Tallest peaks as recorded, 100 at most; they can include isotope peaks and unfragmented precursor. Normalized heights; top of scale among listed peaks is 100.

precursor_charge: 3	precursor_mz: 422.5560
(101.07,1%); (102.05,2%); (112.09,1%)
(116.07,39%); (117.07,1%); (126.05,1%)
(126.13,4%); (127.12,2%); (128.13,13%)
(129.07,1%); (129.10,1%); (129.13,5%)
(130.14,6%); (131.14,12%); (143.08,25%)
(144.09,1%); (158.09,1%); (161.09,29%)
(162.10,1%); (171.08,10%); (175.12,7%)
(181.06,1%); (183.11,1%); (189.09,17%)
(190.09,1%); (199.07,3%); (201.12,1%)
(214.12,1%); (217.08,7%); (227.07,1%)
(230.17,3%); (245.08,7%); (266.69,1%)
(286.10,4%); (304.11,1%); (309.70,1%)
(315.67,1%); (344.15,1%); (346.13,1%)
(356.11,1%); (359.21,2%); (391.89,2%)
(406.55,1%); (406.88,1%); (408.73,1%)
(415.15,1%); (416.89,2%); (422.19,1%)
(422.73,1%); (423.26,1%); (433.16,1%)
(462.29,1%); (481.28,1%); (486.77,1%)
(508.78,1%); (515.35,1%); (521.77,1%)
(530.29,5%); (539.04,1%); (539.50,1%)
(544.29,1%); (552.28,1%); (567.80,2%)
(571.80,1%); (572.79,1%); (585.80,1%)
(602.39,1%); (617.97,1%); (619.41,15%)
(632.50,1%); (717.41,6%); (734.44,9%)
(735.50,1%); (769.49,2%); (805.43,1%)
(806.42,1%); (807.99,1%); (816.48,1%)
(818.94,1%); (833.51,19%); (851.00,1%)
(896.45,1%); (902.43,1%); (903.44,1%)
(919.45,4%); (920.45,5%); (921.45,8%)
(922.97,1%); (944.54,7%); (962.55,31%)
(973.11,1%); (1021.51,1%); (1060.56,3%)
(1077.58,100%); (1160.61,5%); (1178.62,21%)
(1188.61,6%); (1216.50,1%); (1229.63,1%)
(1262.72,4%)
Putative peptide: STDEVDSK(tmt)R
P(correct): 99%
Modifications: a TMT 6/10/11-plex tag on K8 | Formula: C48[13C]4H89N14[15N]O21 | Explained intensity: 73% | Cleavages seen: 8 of 8 | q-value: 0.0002 | Species: Mus musculus | Neutral mass: 1264.646 Da | Order not fixed by the main ion series: none
Peak labels: y7 (1077.58), y6 (962.55), a2 (161.09), y8 (1178.62), y5 (833.51), b2 (189.09), y3 (619.41), reporter (128.13), reporter (131.14), b2-H2O (171.08), y4 (734.44), DE internal (245.08), y1 (175.12), TD internal (217.08), y6-H2O (944.54), reporter (130.14), y4-NH3 (717.41), y7-H2O++ (530.29), y8-H2O (1160.61), reporter (129.13), reporter (126.13), b3-H2O (286.10), TD-H2O internal (199.07), y7-NH3 (1060.56), intact tag (230.17), y4-NH3++ (359.21), reporter (127.12), imm E (102.05), y3-NH3 (602.39), DE-H2O internal (227.07), b3 (304.11), TDE internal (346.13), y2++ (266.69), a2 M+1 (162.10), y2-NH3 (515.35), y5-NH3 (816.48), imm R-NH3 (112.09), b2 M+1 (190.09), b4-H2O (415.15), b4 (433.16), DEV internal (344.15), y1-NH3 (158.09)

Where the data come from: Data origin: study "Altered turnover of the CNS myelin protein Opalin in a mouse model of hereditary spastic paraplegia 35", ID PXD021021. The sample was prepared from Mus musculus. Recorded for this sample: material: brain myelin; mixed conditions: wild type and FA2H knockout at 6, 13 and 17 months. Digestion: trypsin. The instrument in this experiment was LTQ Orbitrap Velos. Where isotope peaks gave a fragment's charge, it was converted to its singly charged m/z.